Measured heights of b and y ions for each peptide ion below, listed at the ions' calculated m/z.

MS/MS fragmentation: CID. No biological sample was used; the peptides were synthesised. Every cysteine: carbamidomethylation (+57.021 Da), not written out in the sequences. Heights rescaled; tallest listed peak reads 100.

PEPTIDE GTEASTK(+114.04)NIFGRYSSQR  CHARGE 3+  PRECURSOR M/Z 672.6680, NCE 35
288.119 3 (b3)
359.156 4 (b4)
390.210 2 (y3)
398.707 3 (y6++)
427.217 17 (y7++)
446.188 2 (b5)
477.242 4 (y4)
500.752 12 (y8++)
547.236 2 (b6)
557.294 6 (y9++)
582.288 2 (b10++)
610.799 1 (b11++)
614.315 76 (y10++)
640.305 5 (y5)
688.849 1 (b12++)
735.384 13 (y11++)
770.381 2 (b13++)
785.908 22 (y12++)
789.374 3 (b7)
813.897 1 (b14++)
829.424 100 (y13++)
857.413 3 (b15++)
864.942 42 (y14++)
903.417 2 (b8)
921.442 4 (b16++)
929.464 19 (y15++)
1016.501 2 (b9)
1163.569 2 (b10)

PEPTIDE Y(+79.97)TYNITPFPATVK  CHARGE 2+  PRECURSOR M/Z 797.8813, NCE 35
345.085 1 (b2)
347.229 2 (y3)
508.148 2 (b3)
515.319 13 (y5)
622.191 8 (b4)
625.843 4 (y11++)
662.387 2 (y6)
735.275 65 (b5)
759.440 50 (y7)
836.323 16 (b6)
860.488 100 (y8)
973.572 12 (y9)
1080.444 7 (b8)
1087.615 12 (y10)
1248.534 2 (b10)
1250.678 2 (y11)
1349.581 1 (b11)
1448.650 3 (b12)

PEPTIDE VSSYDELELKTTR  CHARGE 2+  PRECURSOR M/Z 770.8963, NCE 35
276.167 6 (y2)
374.222 1 (y6++)
377.214 35 (y3)
430.764 2 (y7++)
495.285 12 (y8++)
505.309 39 (y4)
552.230 9 (b5)
552.798 13 (y9++)
582.793 3 (b10++)
618.393 63 (y5)
634.330 30 (y10++)
677.846 100 (y11++)
681.273 5 (b6)
683.840 1 (b12++)
721.362 80 (y12++)
747.436 63 (y6)
794.357 4 (b7)
860.520 50 (y7)
923.399 6 (b8)
989.563 55 (y8)
1036.483 8 (b9)
1104.589 44 (y9)
1164.578 3 (b10)
1265.626 5 (b11)
1267.653 12 (y10)
1354.685 11 (y11)
1366.674 2 (b12)
1441.717 2 (y12)

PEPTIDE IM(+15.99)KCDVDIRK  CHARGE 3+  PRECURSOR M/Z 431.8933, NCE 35
147.113 2 (y1)
208.653 12 (y3++)
261.127 6 (b2)
266.166 4 (y4++)
303.214 6 (y2)
315.700 100 (y5++)
332.643 14 (b5++)
373.214 6 (y6++)
382.177 15 (b6++)
389.222 21 (b3)
416.298 32 (y3)
439.691 10 (b7++)
453.229 12 (y7++)
496.233 1 (b8++)
517.277 52 (y8++)
531.325 44 (y4)
549.252 4 (b4)
574.284 9 (b9++)
590.794 47 (y9++)
630.393 9 (y5)
664.279 31 (b5)
745.420 2 (y6)
763.348 1 (b6)
878.375 5 (b7)
905.451 5 (y7)

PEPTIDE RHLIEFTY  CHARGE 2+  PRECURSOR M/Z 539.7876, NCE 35
182.081 24 (y1)
283.129 27 (y2)
294.167 5 (b2)
325.193 4 (b5++)
398.727 22 (b6++)
407.251 12 (b3)
430.197 16 (y3)
449.251 100 (b7++)
520.335 38 (b4)
559.240 8 (y4)
649.378 32 (b5)
672.324 6 (y5)
785.408 4 (y6)
796.446 42 (b6)
897.494 41 (b7)

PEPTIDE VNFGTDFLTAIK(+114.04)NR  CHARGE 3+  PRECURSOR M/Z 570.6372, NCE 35
214.119 21 (b2)
289.162 8 (y2)
322.696 5 (y4++)
358.214 5 (y5++)
361.187 9 (b3)
408.738 7 (y6++)
465.280 2 (y7++)
519.256 1 (b5)
531.300 20 (y3)
538.814 5 (y8++)
596.328 6 (y9++)
634.283 2 (b6)
644.384 14 (y4)
646.852 9 (y10++)
675.362 34 (y11++)
711.375 2 (b12++)
715.421 9 (y5)
748.896 100 (y12++)
781.352 3 (b7)
805.918 14 (y13++)
816.469 10 (y6)
894.436 2 (b8)
929.553 2 (y7)
995.483 1 (b9)
1066.520 2 (b10)

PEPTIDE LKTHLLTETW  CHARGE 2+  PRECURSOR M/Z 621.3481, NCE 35
205.097 44 (y1)
242.186 12 (b2)
306.145 77 (y2)
343.234 7 (b3)
404.258 5 (b7++)
435.187 9 (y3)
450.235 5 (y7++)
468.779 9 (b8++)
480.293 26 (b4)
519.303 100 (b9++)
536.235 30 (y4)
564.806 84 (y9++)
593.377 72 (b5)
649.319 26 (y5)
706.461 98 (b6)
762.403 16 (y6)
807.509 37 (b7)
899.462 9 (y7)
936.551 60 (b8)
1000.510 35 (y8)
1037.599 70 (b9)

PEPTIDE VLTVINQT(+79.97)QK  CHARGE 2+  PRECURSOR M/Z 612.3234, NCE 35
213.160 20 (b2)
275.171 2 (y2)
314.207 24 (b3)
406.189 3 (y6++)
413.276 22 (b4)
455.723 4 (y7++)
456.185 33 (y3)
506.247 86 (y8++)
526.360 26 (b5)
562.789 9 (y9++)
584.244 18 (y4)
640.403 4 (b6)
698.287 87 (y5)
768.461 10 (b7)
811.371 100 (y6)
910.439 31 (y7)
1011.487 69 (y8)
1077.534 3 (b9)

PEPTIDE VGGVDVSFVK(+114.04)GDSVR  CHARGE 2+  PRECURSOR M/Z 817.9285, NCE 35
274.187 2 (y2)
313.187 3 (b4)
361.219 20 (y3)
428.214 17 (b5)
476.246 6 (y4)
511.275 1 (y8++)
527.282 9 (b6)
533.268 66 (y5)
551.798 1 (b10++)
554.791 4 (y9++)
604.325 4 (y10++)
614.314 3 (b7)
661.839 13 (y11++)
711.373 4 (y12++)
730.873 3 (b14++)
739.884 13 (y13++)
761.383 23 (b8)
768.394 10 (y14++)
775.406 65 (y6)
860.451 11 (b9)
874.474 38 (y7)
1021.543 42 (y8)
1102.589 28 (b10)
1108.575 100 (y9)
1159.611 4 (b11)
1207.643 23 (y10)
1274.638 10 (b12)
1322.670 23 (y11)
1361.670 2 (b13)
1460.738 4 (b14)

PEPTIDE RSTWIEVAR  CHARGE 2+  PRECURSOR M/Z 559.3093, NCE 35
175.119 28 (y1)
244.140 2 (b2)
246.156 3 (y2)
266.137 1 (b4++)
322.679 1 (b5++)
345.224 68 (y3)
387.219 2 (y6++)
436.735 4 (b7++)
472.253 4 (b8++)
474.267 9 (y4)
481.259 13 (y8++)
531.267 21 (b4)
587.351 10 (y5)
644.352 18 (b5)
773.430 100 (y6)
872.462 25 (b7)
874.478 22 (y7)
943.500 57 (b8)
961.510 38 (y8)

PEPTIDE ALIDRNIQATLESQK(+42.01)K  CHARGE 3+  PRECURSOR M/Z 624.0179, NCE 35
185.128 2 (b2)
298.213 1 (b3)
317.218 8 (y2)
387.721 5 (y6++)
398.737 4 (b7++)
413.239 1 (b4)
438.245 7 (y7++)
445.277 11 (y3)
462.767 17 (b8++)
473.764 8 (y8++)
498.285 13 (b9++)
532.309 47 (y4)
537.793 7 (y9++)
548.809 24 (b10++)
569.341 2 (b5)
594.335 2 (y10++)
605.351 33 (b11++)
661.352 100 (y5)
669.872 23 (b12++)
683.383 4 (b6)
713.388 16 (b13++)
729.407 2 (y12++)
774.436 24 (y6)
777.418 13 (b14++)
786.921 11 (y13++)
796.468 10 (b7)
843.463 38 (y14++)
862.471 59 (b15++)
875.483 14 (y7)
924.526 9 (b8)
946.520 13 (y8)
995.563 7 (b9)
1074.579 2 (y9)
1096.611 6 (b10)
1209.695 1 (b11)

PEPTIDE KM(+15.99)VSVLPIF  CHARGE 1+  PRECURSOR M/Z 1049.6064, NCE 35
375.206 2 (b3)
376.223 4 (y3)
462.238 2 (b4)
489.307 2 (y4)
561.307 13 (b5)
674.391 100 (b6)
675.408 3 (y6)
771.443 7 (b7)
774.476 3 (y7)
884.527 47 (b8)
921.511 2 (y8)

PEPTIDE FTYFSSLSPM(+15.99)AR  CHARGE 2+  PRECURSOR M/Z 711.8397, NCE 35
249.123 2 (b2)
412.187 6 (b3)
490.244 63 (y4)
559.255 9 (b4)
577.276 100 (y5)
587.782 17 (y10++)
638.306 2 (y11++)
646.287 6 (b5)
690.360 24 (y6)
733.319 4 (b6)
777.392 23 (y7)
846.403 24 (b7)
864.424 36 (y8)
933.435 14 (b8)
1011.493 18 (y9)
1174.556 6 (y10)
1177.523 1 (b10)
1248.561 2 (b11)
1275.604 1 (y11)